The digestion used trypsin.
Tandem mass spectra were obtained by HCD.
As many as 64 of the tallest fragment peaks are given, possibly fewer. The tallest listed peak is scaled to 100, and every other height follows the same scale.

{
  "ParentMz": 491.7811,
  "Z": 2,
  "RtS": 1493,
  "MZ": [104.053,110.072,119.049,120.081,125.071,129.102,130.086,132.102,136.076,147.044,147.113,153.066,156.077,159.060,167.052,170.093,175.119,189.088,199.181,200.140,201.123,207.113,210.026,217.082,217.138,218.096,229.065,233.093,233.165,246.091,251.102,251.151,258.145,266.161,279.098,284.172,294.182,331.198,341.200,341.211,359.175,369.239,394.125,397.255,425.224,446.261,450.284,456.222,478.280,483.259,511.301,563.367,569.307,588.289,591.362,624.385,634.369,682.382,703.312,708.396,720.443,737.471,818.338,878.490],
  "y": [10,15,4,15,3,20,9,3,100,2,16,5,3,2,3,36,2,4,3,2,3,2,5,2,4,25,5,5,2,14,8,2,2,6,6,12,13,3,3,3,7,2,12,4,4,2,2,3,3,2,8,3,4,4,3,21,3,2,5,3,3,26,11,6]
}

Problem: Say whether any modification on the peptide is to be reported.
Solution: No, there is none to report.

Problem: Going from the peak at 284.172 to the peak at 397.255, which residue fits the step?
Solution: The spacing of 113.083 matches leucine or isoleucine (L/I), whose residue mass is 113.084.

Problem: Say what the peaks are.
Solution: 104.053 M immonium, 110.072 H immonium, 129.102 y1-H2O, 130.086 y1-NH3, 147.113 y1, 218.096 a2, 229.065 b2-NH3, 246.091 b2, 266.161 y2-H2O, 284.172 y2, 359.175 b3, 369.239 y6^2, 397.255 y3, 478.280 int(LNLH), 511.301 y4, 624.385 y5, 720.443 y6-NH3, 737.471 y6

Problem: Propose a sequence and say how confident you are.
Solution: NMLLNLHK
Chance of being right: 99%
Close rivals: none found
Likely interfering peptide: YDDYMFK, 2+, precursor 491.21. Ions: 279.098 b2, 294.182 y2, 394.125 b3, 425.224 y3, 588.289 y4, 703.312 y5, 818.338 y6